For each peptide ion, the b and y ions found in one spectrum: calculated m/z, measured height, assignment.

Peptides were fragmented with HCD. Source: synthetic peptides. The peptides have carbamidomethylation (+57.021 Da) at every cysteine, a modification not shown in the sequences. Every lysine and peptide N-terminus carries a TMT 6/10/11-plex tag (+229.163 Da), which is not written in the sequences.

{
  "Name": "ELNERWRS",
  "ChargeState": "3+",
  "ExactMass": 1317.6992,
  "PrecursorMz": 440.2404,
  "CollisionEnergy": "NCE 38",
  "mz": [106.050, 262.151, 302.669, 359.213, 436.245, 448.230, 472.297, 480.754, 529.285, 586.340, 604.331, 715.382],
  "i": [3, 14, 12, 100, 23, 49, 47, 22, 13, 37, 3, 14],
  "ann": ["y1", "y2", "y4++", "b1", "b5++", "y3", "b2", "y7++", "b6++", "b3", "y4", "b4"]
}

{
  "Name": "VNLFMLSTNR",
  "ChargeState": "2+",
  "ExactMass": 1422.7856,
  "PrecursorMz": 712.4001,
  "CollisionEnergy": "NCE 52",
  "mz": [175.119, 289.162, 329.239, 390.210, 443.282, 477.242, 556.366, 590.326, 703.434, 721.366, 834.474],
  "i": [63, 21, 51, 6, 100, 6, 58, 3, 27, 2, 5],
  "ann": ["y1", "y2", "b1", "y3", "b2", "y4", "b3", "y5", "b4", "y6", "b5"]
}

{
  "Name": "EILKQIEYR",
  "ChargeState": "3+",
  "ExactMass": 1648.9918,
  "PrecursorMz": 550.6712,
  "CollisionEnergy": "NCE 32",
  "mz": [175.119, 338.182, 359.213, 471.823, 472.297, 533.316, 535.852, 585.381, 589.858, 592.394, 646.400, 656.916, 708.367, 738.447],
  "i": [15, 48, 5, 8, 5, 2, 20, 2, 3, 18, 10, 100, 3, 16],
  "ann": ["y1", "y2", "b1", "b4++", "b2", "y6++", "b5++", "b3", "y7++", "b6++", "y8++", "b7++", "y5", "b8++"]
}

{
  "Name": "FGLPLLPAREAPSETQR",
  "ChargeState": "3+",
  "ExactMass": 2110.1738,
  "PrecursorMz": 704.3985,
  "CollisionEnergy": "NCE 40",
  "mz": [175.119, 303.178, 359.180, 377.239, 404.225, 434.260, 533.268, 537.270, 547.344, 597.882, 620.300, 621.315, 644.397, 662.403, 677.857, 697.922, 717.353, 734.399, 757.481, 782.926, 788.390, 789.964, 839.468, 854.485, 867.979, 870.565, 905.009, 917.432, 969.038, 1241.623],
  "i": [47, 5, 2, 14, 23, 34, 2, 2, 100, 6, 4, 12, 10, 5, 3, 5, 25, 2, 50, 24, 23, 5, 4, 12, 16, 22, 3, 17, 8, 3],
  "ann": ["y1", "y2", "y6++", "b1", "y3", "b2", "y4", "y9++", "b3", "b9++", "y5", "y11++", "b4", "b10++", "y12++", "b11++", "y6", "y13++", "b5", "y14++", "y7", "b13++", "y15++", "b14++", "y16++", "b6", "b15++", "y8", "b16++", "y11"]
}

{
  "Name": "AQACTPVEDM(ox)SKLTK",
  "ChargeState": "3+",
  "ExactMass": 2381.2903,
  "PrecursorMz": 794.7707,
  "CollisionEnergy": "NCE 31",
  "mz": [301.207, 376.276, 429.266, 474.336, 477.323, 500.303, 590.407, 591.370, 660.334, 761.381, 811.465, 1201.572],
  "i": [40, 40, 40, 20, 20, 20, 20, 100, 20, 60, 20, 80],
  "ann": ["b1", "y1", "b2", "y4++", "y2", "b3", "y3", "y6++", "b4", "b5", "y10++", "b9"]
}

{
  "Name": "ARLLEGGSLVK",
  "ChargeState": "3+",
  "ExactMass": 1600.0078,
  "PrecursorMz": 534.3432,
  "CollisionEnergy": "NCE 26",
  "mz": [229.158, 342.242, 376.276, 406.763, 435.274, 463.785, 475.344, 507.301, 563.843, 588.428, 613.377, 732.482, 789.503, 812.519, 926.562, 1013.594, 1126.678],
  "i": [7, 8, 76, 100, 12, 14, 88, 22, 68, 15, 56, 10, 46, 8, 8, 8, 8],
  "ann": ["b2++", "b4++", "y1", "b5++", "b6++", "b7++", "y2", "b8++", "b9++", "y3", "b10++", "y5", "y6", "b5", "b7", "b8", "b9"]
}

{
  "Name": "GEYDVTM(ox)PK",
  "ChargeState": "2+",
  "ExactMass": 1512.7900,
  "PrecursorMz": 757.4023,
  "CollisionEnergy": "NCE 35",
  "mz": [287.192, 376.276, 416.234, 473.328, 579.298, 620.364, 694.325, 721.412, 793.393, 820.480, 894.441, 1041.476],
  "i": [18, 20, 41, 100, 10, 3, 71, 3, 16, 3, 17, 2],
  "ann": ["b1", "y1", "b2", "y2", "b3", "y3", "b4", "y4", "b5", "y5", "b6", "b7"]
}

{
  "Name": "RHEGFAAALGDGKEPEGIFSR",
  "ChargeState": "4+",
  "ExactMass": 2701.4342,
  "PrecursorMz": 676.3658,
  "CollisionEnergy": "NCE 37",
  "mz": [175.119, 193.639, 262.151, 262.169, 326.690, 355.201, 386.271, 403.214, 409.219, 428.735, 450.252, 464.254, 499.772, 535.291, 579.325, 590.333, 591.833, 620.343, 633.348, 652.373, 665.356, 674.875, 677.857, 706.368, 708.367, 708.713, 709.394, 727.378, 727.720, 732.388, 760.899, 765.415, 805.420, 817.441, 852.960, 856.463, 888.478, 923.997, 927.500, 949.518, 997.531, 998.537, 1026.042, 1069.574, 1091.076, 1354.707],
  "i": [31, 3, 4, 2, 15, 10, 12, 3, 5, 25, 18, 43, 59, 67, 26, 9, 23, 15, 39, 6, 6, 100, 48, 5, 7, 7, 7, 3, 23, 25, 67, 8, 62, 39, 37, 8, 27, 13, 12, 8, 6, 6, 9, 11, 6, 4],
  "ann": ["y1", "b1++", "y2", "b2++", "b3++", "b4++", "b1", "y7++", "y3", "b5++", "y10+++", "b6++", "b7++", "b8++", "y5", "b13+++", "b9++", "b10++", "b14+++", "b3", "y17+++", "y10++", "b11++", "b12++", "y6", "b16+++", "b4", "y19+++", "b17+++", "y11++", "y12++", "b18+++", "y7", "y13++", "y14++", "b5", "y15++", "y16++", "b6", "b14++", "y17++", "b7", "y18++", "b8", "b17++", "b11"]
}